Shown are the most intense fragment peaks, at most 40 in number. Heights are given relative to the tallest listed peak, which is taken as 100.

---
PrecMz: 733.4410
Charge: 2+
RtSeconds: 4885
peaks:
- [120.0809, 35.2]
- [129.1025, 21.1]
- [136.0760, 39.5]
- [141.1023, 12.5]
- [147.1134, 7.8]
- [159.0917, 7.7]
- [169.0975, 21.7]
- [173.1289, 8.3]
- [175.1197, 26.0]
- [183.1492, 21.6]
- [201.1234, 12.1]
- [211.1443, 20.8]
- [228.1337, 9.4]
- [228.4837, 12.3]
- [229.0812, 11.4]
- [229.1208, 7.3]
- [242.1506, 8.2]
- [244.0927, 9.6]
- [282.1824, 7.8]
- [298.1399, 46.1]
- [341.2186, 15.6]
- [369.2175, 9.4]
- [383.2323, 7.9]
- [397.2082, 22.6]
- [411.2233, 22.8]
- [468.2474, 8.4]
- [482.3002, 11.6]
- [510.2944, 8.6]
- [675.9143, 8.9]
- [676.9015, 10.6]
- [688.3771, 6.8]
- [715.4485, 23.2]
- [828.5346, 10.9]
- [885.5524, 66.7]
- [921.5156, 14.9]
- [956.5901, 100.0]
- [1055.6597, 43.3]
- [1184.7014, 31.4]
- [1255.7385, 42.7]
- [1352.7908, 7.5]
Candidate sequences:
- LPAEVAGLSQVLLR - 99%
Calculated mass: 1464.8664 Da
Error: +0.7 ppm
Explained intensity: 78%
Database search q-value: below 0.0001
Source protein: Protein O-mannosyl-transferase 2 (POMT2, Q9UKY4)
Location: 625-638
Taxon: Homo sapiens
Precursor neutral mass: 1464.867 Da
Ions assigned:
int(PA-CO) 141.1023
int(PA) 169.0975
int(LS-CO) 173.1289
y_1 175.1197
a_2 183.1492
int(LS) 201.1234
b_2 211.1443
int(QV) 228.1337
int(EV) 229.1208
int(AGL) 242.1506
b_3 282.1824
int(PAE) 298.1399
int(QVL) 341.2186
a_4 383.2323
int(PAEV) 397.2082
b_4 411.2233
int(PAEVA) 468.2474
a_5 482.3002
b_5 510.2944
y_13++ 676.9015
y_6 715.4485
y_7 828.5346
y_8 885.5524
y_9 956.5901
y_10 1055.6597
y_11 1184.7014
y_12 1255.7385
y_13 1352.7908

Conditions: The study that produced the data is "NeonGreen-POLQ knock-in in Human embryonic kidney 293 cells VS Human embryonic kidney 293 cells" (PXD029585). organism=Homo sapiens. Experimental condition: strain: HEK-293T; material: nuclear extract; extract: mNeonGreen-Trap immunoprecipitation. Digestion: trypsin. Mass spectrometer Orbitrap Exploris 480, fragmentation HCD.